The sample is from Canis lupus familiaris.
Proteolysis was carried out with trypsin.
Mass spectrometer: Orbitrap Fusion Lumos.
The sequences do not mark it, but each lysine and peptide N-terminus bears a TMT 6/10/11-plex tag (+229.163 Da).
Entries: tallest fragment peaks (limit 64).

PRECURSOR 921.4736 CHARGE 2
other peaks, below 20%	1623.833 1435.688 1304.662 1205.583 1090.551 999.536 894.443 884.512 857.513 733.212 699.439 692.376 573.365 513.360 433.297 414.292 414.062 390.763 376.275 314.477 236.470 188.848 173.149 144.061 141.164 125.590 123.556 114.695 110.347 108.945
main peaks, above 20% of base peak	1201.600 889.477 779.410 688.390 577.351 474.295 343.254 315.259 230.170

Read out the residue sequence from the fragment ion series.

Precursor at m/z 921.4736 and 2+, hence neutral mass 1840.933 Da.

Starting from water plus a proton (19.018), the y series reads from the C-terminus:
y1 376.275: +357.257 = K(+229.16)
y2 433.297: +57.022 = G
y4 577.351: +144.054 = a gap that may be G + S (this step gives no order)
y5 692.376: +115.025 = D
y6 779.410: +87.034 = S
y7 894.443: +115.033 = D
Step from the final y ion to the whole peptide (MH+): 947.50 = a gap (residues unknown)

b ions in order from the N-terminus, measured from a proton (1.007):
b1 343.254: +342.247 = L/I with the terminal +229.16
b2 474.295: +131.041 = M
b3 573.365: +99.070 = V
b4 688.390: +115.025 = D

Given the precursor mass, the b ion at 688.390 and the y ion at 894.443 break bonds that are 260.11 apart: a gap that may be L/I + M(+15.99), or P + Y (this step gives no order)

Putting the steps together: LMVD[260.11 Da]DSD[144.054 Da]GK. This is not a full sequence. Mass does not tell L from I, so L stands for either.

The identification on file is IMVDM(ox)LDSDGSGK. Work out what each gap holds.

M(ox)L accounts for the 260.11 gap (calc. 260.119).
GS accounts for the 144.054 gap (calc. 144.053).
Calculated mass 1840.932 Da; observed 1840.933 Da.

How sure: 99%
Peak assignments: 230.170 [tag ion]; 315.259 [a1]; 343.254 [b1]; 376.275 [y1]; 433.297 [y2]; 474.295 [b2]; 573.365 [b3]; 577.351 [y4]; 688.390 [b4]; 692.376 [y5]; 779.410 [y6]; 884.512 [b6-CH4SO]; 889.477 [p-CH4SO^2+]; 894.443 [y7]; 999.536 [b7-CH4SO]; 1090.551 [y9-CH4SO]; 1201.600 [b9-CH4SO]; 1205.583 [y10-CH4SO]; 1435.688 [y12-CH4SO]